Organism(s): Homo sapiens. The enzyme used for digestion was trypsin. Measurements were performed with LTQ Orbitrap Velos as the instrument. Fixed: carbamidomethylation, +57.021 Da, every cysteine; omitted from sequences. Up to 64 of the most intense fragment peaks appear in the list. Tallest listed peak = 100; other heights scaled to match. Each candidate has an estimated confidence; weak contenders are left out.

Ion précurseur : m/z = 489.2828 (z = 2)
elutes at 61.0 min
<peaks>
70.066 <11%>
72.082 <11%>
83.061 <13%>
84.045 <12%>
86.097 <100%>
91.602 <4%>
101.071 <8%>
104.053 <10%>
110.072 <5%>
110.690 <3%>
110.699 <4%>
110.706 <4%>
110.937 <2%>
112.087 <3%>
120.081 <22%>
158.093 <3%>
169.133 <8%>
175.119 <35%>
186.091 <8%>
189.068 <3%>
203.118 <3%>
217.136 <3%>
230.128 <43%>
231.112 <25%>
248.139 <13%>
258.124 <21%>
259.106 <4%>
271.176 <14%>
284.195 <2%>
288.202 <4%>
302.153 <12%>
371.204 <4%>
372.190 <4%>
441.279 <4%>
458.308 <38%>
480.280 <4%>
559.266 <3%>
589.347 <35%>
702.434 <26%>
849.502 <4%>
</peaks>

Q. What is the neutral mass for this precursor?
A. With 1.00728 as the proton mass, (m/z − 1.00728) × 2 = 976.551 Da.

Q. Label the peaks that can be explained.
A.
84.05 → immonium Q-NH3
86.10 → immonium L/I
101.07 → a1
104.05 → immonium M
112.09 → immonium R-NH3
120.08 → immonium F
158.09 → y1-NH3
175.12 → y1
189.07 → internal-MG
248.14 → a2
258.12 → b2-H2O
259.11 → b2-NH3
271.18 → y2-NH3
284.20 → internal-GLL
288.20 → y2
302.15 → internal-LMG
371.20 → b3-H2O
372.19 → b3-NH3
441.28 → y4-NH3
458.31 → y4
480.28 → p-H2O²⁺
559.27 → b5-H2O
589.35 → y5
702.43 → y6
849.50 → y7

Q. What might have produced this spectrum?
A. QFLMGLLR
How sure: 0.99
Could also be: none found

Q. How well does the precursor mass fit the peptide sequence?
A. The computed m/z is 489.2837; the error is therefore -1.8 ppm.

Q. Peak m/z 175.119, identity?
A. The ion y1 accounts for m/z 175.119: the last residue (R), charge 1+.